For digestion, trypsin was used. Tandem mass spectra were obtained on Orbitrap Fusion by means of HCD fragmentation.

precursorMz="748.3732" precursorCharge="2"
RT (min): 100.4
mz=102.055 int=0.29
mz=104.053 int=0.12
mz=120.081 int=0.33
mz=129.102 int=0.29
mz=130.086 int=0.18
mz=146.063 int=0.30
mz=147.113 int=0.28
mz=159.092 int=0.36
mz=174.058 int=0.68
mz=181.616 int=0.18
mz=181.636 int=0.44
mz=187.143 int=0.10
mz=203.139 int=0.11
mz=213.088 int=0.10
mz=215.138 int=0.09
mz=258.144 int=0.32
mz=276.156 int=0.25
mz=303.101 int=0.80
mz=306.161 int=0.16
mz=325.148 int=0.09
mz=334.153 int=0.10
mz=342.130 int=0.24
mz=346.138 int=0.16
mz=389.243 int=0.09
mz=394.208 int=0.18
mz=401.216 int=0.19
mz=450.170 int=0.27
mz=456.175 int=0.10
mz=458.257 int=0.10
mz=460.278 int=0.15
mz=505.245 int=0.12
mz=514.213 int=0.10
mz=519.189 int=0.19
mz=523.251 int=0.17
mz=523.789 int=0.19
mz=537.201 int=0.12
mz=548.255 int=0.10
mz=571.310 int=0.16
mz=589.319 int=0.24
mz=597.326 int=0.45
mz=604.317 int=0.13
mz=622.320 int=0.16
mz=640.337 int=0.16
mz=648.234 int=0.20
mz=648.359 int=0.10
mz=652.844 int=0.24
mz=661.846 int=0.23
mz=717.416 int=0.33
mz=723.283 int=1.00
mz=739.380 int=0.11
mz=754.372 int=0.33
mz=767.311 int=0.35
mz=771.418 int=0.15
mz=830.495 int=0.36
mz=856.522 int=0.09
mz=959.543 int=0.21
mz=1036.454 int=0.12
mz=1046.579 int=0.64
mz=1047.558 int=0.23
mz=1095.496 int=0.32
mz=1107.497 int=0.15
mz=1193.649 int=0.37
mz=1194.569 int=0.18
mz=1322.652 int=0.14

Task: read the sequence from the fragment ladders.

Neutral precursor mass: 1494.732 Da, from m/z 748.3732 at charge 2+.

y series | from C-terminus | start H2O + H+ (19.018):
y1 147.113: +128.095 = K
y2 276.156: +129.043 = E
y3 389.243: +113.087 = L/I
y4 460.278: +71.035 = A
y5 589.319: +129.041 = E
y6 717.416: +128.097 = K
y7 830.495: +113.079 = L/I
y8 959.543: +129.048 = E
y9 1046.579: +87.036 = S
y10 1193.649: +147.070 = F
Last y ion to whole peptide (MH+): 302.09 = an unassigned stretch

For the b series, read from the N-terminus and start from a proton (1.007):
b1 174.058: +173.051 = M with the terminal +42.01
b2 303.101: +129.043 = E
b3 450.170: +147.069 = F
b4 537.201: +87.031 = S
b ion 1036.454: +499.253 = an unassigned stretch
b ion 1107.497: +71.043 = A
Subtracting water and the last b ion from MH+: 370.23 = an unassigned stretch

The match is [Acetyl]-MEFSELKEAIEK (calculated mass 1494.728 Da). The steps do not tell L from I, so the letters chosen there are not shown by the ladders.

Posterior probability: 0.99
Peak annotations: 102.055 (imm E); 104.053 (imm M); 120.081 (imm F); 129.102 (y1-H2O); 130.086 (y1-NH3); 146.063 (a1); 147.113 (y1); 174.058 (b1); 258.144 (y2-H2O); 276.156 (y2); 303.101 (b2); 389.243 (y3); 450.170 (b3); 460.278 (y4); 519.189 (b4-H2O); 523.789 (y9²⁺); 537.201 (b4); 571.310 (y5-H2O); 589.319 (y5); 597.326 (y10²⁺); 648.234 (b5-H2O); 652.844 (y11-H2O²⁺); 661.846 (y11²⁺); 717.416 (y6); 830.495 (y7); 959.543 (y8); 1036.454 (b8); 1046.579 (y9); 1107.497 (b9); 1193.649 (y10)